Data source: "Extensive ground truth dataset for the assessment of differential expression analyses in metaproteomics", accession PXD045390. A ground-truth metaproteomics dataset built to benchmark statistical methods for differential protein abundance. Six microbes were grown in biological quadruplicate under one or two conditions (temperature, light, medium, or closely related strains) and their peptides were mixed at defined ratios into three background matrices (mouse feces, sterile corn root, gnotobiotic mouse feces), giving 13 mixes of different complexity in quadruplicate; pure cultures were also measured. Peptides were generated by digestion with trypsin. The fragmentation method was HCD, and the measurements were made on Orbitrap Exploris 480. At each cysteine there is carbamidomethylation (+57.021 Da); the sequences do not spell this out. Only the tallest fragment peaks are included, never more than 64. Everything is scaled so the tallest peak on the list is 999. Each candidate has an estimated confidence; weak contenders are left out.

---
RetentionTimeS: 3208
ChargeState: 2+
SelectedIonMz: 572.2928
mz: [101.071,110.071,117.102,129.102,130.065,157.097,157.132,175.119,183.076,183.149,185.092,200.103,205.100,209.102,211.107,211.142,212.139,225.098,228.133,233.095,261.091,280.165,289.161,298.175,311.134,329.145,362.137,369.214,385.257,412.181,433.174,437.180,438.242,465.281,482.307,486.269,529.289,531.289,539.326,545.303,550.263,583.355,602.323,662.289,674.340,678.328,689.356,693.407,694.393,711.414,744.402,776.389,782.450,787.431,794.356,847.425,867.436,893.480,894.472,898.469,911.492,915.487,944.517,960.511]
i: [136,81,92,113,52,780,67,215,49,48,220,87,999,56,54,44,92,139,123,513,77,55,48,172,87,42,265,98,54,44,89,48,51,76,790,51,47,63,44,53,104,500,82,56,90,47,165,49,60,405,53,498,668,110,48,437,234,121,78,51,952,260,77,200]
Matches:
- TMEAQTPPIR (99%)
Modified residues: none
Calculated monoisotopic mass: 1142.5754 Da
Matched intensity: 55%
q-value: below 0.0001
Measured neutral mass: 1142.571 Da
Order not fixed by the main ion series: T1-M2, P8-I9
Explained peaks:
- Imm-Q, 101.071
- y1, 175.119
- PI-28 internal, 183.149
- AQ internal, 200.103
- a2, 205.100
- PI internal, 211.142
- b2, 233.095
- ME internal, 261.091
- EAQ-18 internal, 311.134
- EAQ internal, 329.145
- b3, 362.137
- y3, 385.257
- b4, 433.174
- y4-17, 465.281
- y4, 482.307
- y5, 583.355
- y6-18, 693.407
- y6-17, 694.393
- y6, 711.414
- y7, 782.450
- y8-18, 893.480
- y8-17, 894.472
- y8, 911.492
Probably mixed in: SPLASSAIEGGR (2+, m/z 572.80): b2 185.092, y3 289.161, b3 298.175, b4 369.214, y5 531.289, y6 602.323, y7 689.356, y8 776.389, y9 847.425, y10 960.511